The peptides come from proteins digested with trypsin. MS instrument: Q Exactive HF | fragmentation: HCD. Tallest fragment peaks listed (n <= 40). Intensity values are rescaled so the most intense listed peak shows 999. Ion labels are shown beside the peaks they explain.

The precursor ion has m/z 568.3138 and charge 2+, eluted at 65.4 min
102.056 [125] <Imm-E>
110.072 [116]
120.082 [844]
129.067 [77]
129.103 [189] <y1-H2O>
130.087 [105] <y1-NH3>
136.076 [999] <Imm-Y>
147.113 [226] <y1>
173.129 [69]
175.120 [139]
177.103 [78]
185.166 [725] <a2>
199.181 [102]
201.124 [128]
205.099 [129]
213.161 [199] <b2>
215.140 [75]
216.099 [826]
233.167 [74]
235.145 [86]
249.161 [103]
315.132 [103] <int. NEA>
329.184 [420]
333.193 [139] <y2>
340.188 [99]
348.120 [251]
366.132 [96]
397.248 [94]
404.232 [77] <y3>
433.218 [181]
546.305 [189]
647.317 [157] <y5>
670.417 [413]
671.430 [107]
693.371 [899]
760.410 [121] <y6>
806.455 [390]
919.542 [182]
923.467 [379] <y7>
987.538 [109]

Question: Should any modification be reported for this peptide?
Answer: No reportable modification.

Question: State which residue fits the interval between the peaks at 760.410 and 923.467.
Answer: For a gap of 163.057, the match is tyrosine (Y), with residue mass 163.063.

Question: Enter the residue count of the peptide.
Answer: 9 amino acid residues.

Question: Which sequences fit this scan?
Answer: LVYLNEAWK (99%)

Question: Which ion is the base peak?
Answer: The signal at m/z 136.076 is annotated Imm-Y: the immonium ion of tyrosine.

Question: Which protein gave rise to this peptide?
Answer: Vitamin K epoxide reductase complex subunit 1-like protein 1 (VKORC1L1, Q8N0U8), residues 160 to 168.

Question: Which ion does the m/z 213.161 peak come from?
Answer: For m/z 213.161, the assignment is b2: the first 2 residues (LV), charge 1+.

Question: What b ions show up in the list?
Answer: b2.